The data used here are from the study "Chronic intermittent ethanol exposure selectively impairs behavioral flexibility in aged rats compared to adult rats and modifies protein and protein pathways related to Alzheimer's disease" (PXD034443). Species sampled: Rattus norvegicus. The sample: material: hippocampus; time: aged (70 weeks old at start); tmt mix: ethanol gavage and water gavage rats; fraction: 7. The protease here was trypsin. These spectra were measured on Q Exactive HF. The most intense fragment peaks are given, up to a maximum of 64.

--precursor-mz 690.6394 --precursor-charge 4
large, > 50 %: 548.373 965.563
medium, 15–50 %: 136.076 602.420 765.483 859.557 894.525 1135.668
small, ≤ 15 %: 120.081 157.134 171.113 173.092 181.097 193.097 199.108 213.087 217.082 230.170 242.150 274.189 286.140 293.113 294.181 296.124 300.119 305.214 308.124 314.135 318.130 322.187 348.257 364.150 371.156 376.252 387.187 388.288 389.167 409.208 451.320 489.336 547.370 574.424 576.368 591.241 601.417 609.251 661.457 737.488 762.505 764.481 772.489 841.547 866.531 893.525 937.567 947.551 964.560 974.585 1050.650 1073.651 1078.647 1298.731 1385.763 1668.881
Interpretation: (tmtpro)-ALLYEAIGYSETAVDPTLPK(tmtpro)
Certainty: confident
Mods: a TMTpro tag on the N-terminus and a TMTpro tag on K20; Elemental formula: C115[13C]14H205N23[15N]4O38; Theoretical neutral mass: 2758.5290 Da; Error: -0.2 ppm; Explained intensity: 93%; Backbone bonds with an ion: 17 of 19; Stretches of unproven order: E11-A13
Ion assignments:
imm Y: 136.08
int IG: 171.11
int TA: 173.09
int PT-18: 181.10
int PT: 199.11
int DP: 213.09
int SE: 217.08
int AIG: 242.15
int AVD: 286.14
int YE: 293.11
int DPT-18: 296.12
int SET-18: 300.12
tag ion: 305.21
int GYS: 308.12
int DPT: 314.14
int SET: 318.13
a1: 348.26
int YEA: 364.15
b1: 376.25
int TAVD: 387.19
int SETA: 389.17
y1: 451.32
b2: 489.34
y2: 548.37
a3: 574.42
b3: 602.42
y3: 661.46
a4: 737.49
y4: 762.51
b4: 765.48
y5-18: 841.55
y5: 859.56
a5: 866.53
b5: 894.53
a6: 937.57
b6-18: 947.55
b6: 965.56
y6: 974.59
a7: 1050.65
y7: 1073.65
b7: 1078.65
b8: 1135.67
b9: 1298.73
b10: 1385.76
b13-18: 1668.88